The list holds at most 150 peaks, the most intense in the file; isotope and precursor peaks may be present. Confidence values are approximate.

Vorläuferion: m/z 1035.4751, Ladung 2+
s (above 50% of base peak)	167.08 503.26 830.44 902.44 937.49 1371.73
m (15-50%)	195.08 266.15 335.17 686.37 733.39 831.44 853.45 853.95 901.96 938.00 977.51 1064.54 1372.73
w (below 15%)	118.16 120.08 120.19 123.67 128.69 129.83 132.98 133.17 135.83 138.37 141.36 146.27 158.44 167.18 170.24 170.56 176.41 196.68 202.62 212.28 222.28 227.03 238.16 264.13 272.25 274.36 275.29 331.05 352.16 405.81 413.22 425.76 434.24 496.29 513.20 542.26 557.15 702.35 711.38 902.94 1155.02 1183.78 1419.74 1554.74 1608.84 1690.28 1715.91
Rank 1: VS(ph)PPAS(ph)PPISFPPAFEAAK (99%)
Theoretical neutral mass: 2068.9312 Da
Matched intensity: 43%
Bonds covered: 6 of 18
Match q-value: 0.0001
Protein match: Histone-lysine N-methyltransferase 2C (Kmt2c, Q8BRH4)
Organism: Mus musculus
Precursor neutral mass: 2068.936 Da
Peak annotations: 830.44 is y8, 1371.73 is y13, 902.44 is y17 2+, 1064.54 is y10, 733.39 is y7, 831.44 is y8 isotope, 1372.73 is y13 isotope, 686.37 is y13 2+, 977.51 is y9, 853.45 is y17-H3PO4 2+, 266.15 is b3-H3PO4, 853.95 is y17-H3PO4 2+ isotope, 1608.84 is y16-H3PO4, 902.94 is y17 2+ isotope, 542.26 is internal-PPAFE, 434.24 is b5-H3PO4, 120.08 is immonium F, 413.22 is internal-FPPA, 1554.74 is b15-H3PO4

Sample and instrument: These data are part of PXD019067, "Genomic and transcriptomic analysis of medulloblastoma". Species: Mus musculus. Conditions of this sample: material: cerebellar neural progenitor cells (primary culture); extract: phosphopeptides. The digestion used trypsin. For these measurements the instrument was LTQ Orbitrap Elite.